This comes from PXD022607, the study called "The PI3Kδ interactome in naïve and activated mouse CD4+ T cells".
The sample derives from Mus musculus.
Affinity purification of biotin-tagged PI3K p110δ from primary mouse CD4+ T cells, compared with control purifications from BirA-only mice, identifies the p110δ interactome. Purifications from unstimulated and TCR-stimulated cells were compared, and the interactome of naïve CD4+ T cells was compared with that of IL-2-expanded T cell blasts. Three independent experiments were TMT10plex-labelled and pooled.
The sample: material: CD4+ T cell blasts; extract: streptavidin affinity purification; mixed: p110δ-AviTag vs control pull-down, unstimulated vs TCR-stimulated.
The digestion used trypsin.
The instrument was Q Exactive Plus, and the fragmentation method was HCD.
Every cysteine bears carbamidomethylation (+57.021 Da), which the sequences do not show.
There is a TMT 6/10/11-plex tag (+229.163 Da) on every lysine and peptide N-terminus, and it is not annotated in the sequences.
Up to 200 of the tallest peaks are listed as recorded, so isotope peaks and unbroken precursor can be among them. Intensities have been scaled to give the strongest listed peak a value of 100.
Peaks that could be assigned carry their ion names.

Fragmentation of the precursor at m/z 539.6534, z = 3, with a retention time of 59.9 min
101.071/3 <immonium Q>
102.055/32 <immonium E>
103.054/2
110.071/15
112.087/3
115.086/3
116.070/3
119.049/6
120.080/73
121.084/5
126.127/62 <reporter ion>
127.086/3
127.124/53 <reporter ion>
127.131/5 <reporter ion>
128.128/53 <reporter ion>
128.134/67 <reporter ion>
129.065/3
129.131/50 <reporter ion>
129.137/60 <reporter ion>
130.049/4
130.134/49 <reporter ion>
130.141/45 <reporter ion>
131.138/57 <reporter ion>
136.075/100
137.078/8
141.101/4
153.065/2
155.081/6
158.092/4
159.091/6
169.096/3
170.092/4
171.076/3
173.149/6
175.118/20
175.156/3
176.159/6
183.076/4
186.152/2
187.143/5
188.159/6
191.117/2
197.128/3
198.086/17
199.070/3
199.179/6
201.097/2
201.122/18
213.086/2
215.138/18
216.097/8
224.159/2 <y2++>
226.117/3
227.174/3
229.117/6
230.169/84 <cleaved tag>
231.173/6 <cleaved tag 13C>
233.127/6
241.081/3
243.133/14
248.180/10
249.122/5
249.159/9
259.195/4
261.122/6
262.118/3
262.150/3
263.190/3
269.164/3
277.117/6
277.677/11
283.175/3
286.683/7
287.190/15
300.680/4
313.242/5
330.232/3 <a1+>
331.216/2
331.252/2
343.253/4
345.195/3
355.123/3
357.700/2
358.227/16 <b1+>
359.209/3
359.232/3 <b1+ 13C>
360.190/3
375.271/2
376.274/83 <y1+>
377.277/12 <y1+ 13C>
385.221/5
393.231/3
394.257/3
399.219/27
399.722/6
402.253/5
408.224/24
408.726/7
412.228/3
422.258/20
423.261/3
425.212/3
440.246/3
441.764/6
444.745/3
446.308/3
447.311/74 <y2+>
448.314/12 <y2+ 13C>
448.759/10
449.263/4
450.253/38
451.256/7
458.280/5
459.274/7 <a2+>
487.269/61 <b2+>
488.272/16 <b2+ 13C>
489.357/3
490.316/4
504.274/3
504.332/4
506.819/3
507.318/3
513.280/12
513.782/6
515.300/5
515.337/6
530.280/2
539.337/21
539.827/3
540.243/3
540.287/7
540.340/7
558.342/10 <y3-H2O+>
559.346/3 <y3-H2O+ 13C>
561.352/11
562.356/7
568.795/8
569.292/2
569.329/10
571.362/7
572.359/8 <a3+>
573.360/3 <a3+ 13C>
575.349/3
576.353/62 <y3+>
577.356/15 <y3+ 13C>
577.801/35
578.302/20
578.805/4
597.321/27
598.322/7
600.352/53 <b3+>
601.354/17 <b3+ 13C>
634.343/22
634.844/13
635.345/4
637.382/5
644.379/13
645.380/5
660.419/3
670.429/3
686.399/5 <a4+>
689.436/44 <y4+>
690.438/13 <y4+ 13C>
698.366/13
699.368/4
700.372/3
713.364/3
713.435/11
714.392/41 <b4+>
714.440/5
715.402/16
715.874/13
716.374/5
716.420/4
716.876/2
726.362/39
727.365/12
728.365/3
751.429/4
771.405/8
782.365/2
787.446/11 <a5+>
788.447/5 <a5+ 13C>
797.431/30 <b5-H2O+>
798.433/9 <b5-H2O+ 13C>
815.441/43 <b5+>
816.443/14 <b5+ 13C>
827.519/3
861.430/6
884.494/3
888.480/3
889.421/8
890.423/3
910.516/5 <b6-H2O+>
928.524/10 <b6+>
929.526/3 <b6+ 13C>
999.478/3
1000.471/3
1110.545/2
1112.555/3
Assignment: QEINTLLEAK
Confidence: 0.90
Could also be: none close
Calculated monoisotopic mass: 1615.9551 Da | Mass error: -10.3 ppm | Explained intensity: 52% | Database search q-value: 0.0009 | Protein match: Rho-associated protein kinase 1 (Rock1, P70335) | Protein positions: 809-818 | Measured neutral mass: 1615.938 Da | Order taken from the database: none